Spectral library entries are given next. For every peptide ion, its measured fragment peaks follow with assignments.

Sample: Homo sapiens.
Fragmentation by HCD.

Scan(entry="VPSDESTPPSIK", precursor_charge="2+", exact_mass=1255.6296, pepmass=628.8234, peak_list=[(129.102,86,"y1-H2O"),(147.113,70,"y1"),(185.093,49,"PS internal"),(197.129,65,"b2"),(213.993,68),(232.003,68),(244.165,87),(255.019,130),(256.005,61),(256.999,54),(273.030,247),(274.013,59),(284.009,291),(300.119,86,"PSD internal"),(315.040,151),(429.164,169,"PSDE internal"),(429.245,169),(444.281,50,"y4"),(455.969,141),(465.962,145),(471.989,177),(479.967,155),(496.996,354),(507.975,200),(508.986,47),(513.315,45),(521.000,60),(541.336,564,"y5"),(570.285,52,"y11-H2O 2+"),(579.199,58),(579.289,1000,"y11 2+"),(642.384,82,"y6"),(729.411,162,"y7"),(730.424,57),(858.452,144,"y8"),(973.493,159,"y9"),(1018.455,61),(1042.509,66,"y10-H2O"),(1060.522,493,"y10"),(1070.503,80)])
Match probability: 99%